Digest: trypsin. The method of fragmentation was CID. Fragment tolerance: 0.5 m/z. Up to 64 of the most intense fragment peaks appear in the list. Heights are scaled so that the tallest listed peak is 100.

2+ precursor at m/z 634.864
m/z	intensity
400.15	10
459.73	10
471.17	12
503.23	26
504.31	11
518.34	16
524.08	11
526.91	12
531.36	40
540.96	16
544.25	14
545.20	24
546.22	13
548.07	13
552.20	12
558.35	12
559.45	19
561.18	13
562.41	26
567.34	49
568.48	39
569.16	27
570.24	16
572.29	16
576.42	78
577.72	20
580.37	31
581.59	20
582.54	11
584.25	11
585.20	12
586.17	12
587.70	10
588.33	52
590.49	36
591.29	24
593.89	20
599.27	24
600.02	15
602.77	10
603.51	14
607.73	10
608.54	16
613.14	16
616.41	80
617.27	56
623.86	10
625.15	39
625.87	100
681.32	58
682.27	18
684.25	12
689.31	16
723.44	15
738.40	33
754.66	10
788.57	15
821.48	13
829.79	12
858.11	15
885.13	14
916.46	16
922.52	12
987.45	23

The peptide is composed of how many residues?
The peptide is 14 residues long.

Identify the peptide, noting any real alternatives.
APIAKVTGPSTGAV
Confidence in the match: high

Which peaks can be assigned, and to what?
531.36 [y6]; 588.33 [y7]; 689.31 [y8]; 788.57 [y9]; 916.46 [y10]; 987.45 [y11]; 580.37 [b6]; 681.32 [b7]; 738.40 [b8]; 922.52 [b10]; 576.42 [b13^2]; 562.41 [b6-H2O]; 625.87 [precursor-H2O^2]; 682.27 [b7 M+1]